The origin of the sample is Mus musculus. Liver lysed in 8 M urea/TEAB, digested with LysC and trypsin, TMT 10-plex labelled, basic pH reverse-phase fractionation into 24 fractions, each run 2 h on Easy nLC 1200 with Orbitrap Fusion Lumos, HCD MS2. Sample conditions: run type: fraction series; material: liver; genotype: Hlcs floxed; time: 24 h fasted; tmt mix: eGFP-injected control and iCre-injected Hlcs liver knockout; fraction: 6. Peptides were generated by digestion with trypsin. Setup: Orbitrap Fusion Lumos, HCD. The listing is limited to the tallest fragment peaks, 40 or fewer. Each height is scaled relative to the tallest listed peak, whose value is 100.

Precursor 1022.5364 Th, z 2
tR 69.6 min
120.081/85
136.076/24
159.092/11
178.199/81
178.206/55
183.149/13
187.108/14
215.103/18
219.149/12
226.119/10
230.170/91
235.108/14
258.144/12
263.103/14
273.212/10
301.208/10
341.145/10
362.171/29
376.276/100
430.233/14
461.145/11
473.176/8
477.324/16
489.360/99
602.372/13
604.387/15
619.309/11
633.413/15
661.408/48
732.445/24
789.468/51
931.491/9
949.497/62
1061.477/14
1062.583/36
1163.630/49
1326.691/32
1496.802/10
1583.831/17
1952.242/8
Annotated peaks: {"y1 +K[TMT6plex]": 376.276, "y2 +I": 489.360, "y3 +D": 604.387, "y4 +G": 661.408, "y5 +A": 732.445, "y6 +G": 789.468, "y7 +C[Carbamidomethyl]": 949.497, "y8 +L": 1062.583, "y9 +T": 1163.630, "y10 +Y": 1326.691, "y12 +GL": 1496.802, "y13 +S": 1583.831, "b2 +VD": 215.103, "b3 +F": 362.171, "y7-H2O": 931.491, "a2": 187.108, "DF-CO internal": 235.108, "SGL internal": 258.144, "DF internal": 263.103, "imm(F)": 120.081, "imm(Y)": 136.076, "intact tag": 230.170}
Best match: VDFVSGLYTLC[Carbamidomethyl]GAGDIK[TMT6plex], probability 99%
Monoisotopic mass: 2043.0550 Da
Mass error: +1.6 ppm
Explained intensity: 73%
Backbone bonds with an ion: 14 of 16
Species: Mus musculus
Measured neutral mass: 2043.058 Da
Order taken from the database: V1-D2, G6-L7